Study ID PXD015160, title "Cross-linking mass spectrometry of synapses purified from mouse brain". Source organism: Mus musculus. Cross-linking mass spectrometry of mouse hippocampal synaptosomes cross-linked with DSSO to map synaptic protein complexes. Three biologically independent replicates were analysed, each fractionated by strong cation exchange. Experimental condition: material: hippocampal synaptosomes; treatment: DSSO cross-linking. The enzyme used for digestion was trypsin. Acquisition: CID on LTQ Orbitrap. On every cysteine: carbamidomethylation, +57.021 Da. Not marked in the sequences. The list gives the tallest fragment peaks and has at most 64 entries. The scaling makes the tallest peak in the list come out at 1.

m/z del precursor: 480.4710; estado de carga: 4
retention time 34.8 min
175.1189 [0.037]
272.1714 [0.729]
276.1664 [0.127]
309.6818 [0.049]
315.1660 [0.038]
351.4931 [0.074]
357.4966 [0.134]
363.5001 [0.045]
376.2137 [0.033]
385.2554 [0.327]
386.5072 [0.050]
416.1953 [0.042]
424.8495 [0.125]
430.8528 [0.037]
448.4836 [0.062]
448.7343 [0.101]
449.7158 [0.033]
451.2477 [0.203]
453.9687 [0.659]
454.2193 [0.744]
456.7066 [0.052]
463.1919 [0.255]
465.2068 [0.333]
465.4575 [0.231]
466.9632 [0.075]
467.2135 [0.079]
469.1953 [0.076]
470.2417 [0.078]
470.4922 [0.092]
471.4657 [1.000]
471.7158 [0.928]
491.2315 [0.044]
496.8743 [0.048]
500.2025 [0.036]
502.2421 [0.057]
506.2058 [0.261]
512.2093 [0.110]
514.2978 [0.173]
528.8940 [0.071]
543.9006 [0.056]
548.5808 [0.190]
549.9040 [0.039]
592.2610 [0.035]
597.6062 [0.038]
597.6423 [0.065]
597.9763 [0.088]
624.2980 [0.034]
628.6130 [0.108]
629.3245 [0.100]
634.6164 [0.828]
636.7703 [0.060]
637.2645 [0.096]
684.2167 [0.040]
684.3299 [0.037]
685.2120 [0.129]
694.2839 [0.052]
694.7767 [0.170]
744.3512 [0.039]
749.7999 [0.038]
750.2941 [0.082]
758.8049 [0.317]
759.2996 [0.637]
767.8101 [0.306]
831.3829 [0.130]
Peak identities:
y1+ +R	175.1189
y2+ +P	272.1714
y3+ +I	385.2554
y4+ +E	514.2978
y5+ +D	629.3245
y5++	315.1660
y6+ +D	744.3512
y7+ +S	831.3829
y7++	416.1953
y12++	684.3299
y13+++ +H	502.2421
y17+++	597.6062
b11+++	363.5001
b13+++ +SD	430.8528
b14+++ +D	469.1953
b15++ +E	767.8101
b15+++	512.2093
b16+++ +I	549.9040
b9-H2O++	456.7066
b13-H2O++	636.7703
b13-NH3++	637.2645
b14-H2O++	694.2839
b14-NH3++	694.7767
b15-H2O++	758.8049
b15-NH3++	759.2996
Peptide call: QGGGDHQIHSASDDEIPR, confident, 99%
Molecular formula: C77H119N27O31 | Calculated mass: 1917.8565 Da | Mass error: -0.9 ppm | Cleavages seen: 10 of 17